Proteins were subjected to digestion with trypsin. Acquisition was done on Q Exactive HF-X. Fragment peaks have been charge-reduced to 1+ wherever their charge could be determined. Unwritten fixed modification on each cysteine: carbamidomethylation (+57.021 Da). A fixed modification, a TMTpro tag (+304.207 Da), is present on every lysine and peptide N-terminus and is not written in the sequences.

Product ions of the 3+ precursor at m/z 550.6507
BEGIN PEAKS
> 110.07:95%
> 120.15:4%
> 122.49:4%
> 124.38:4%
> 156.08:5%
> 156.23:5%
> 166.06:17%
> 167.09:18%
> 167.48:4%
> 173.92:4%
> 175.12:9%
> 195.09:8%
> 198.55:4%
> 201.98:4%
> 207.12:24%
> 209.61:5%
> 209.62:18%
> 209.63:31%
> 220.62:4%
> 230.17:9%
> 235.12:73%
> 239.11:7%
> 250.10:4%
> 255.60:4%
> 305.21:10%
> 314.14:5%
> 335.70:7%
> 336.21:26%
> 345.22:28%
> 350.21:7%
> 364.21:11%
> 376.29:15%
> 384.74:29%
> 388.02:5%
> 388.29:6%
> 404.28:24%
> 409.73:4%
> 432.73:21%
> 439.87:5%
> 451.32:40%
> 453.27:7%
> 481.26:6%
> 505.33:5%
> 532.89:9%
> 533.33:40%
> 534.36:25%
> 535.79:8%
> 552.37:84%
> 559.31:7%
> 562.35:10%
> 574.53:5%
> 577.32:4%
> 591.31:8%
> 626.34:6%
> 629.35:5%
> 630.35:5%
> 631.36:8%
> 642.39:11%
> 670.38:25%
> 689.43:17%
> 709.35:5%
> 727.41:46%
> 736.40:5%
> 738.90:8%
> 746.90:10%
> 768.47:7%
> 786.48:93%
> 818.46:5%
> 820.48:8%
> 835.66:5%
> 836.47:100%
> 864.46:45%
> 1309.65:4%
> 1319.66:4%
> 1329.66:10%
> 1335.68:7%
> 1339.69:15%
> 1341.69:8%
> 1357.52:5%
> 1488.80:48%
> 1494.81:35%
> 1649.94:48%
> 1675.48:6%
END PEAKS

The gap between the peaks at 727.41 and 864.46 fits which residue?
Gap 137.05: histidine (H), residue mass 137.06.

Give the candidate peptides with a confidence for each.
VEHGHPHTK (confidence 99%)

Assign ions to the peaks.
451.32 [y1]; 552.37 [y2]; 689.43 [y3]; 345.22 [y3++]; 786.48 [y4]; 559.31 [y7++]; 404.28 [b1]; 533.33 [b2]; 670.38 [b3]; 335.70 [b3++]; 727.41 [b4]; 364.21 [b4++]; 864.46 [b5]; 432.73 [b5++]; 481.26 [b6++]; 534.36 [y2-H2O]; 336.21 [y3-H2O++]; 768.47 [y4-H2O]; 384.74 [y4-H2O++]; 453.27 [y5-H2O++]; 591.31 [b8-H2O++]; 376.29 [a1]; 505.33 [a2]; 642.39 [a3]; 836.47 [a5]; 1649.94 [p]; 167.09 [HG-CO internal]; 195.09 [HG internal]; 207.12 [HP-CO internal]; 235.12 [HP internal]; 239.11 [HT internal]; 110.07 [imm H]; 305.21 [cleaved tag]

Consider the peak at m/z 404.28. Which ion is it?
The ion b1 gives the peak at m/z 404.28; it corresponds to the first residue (V), charge 1+.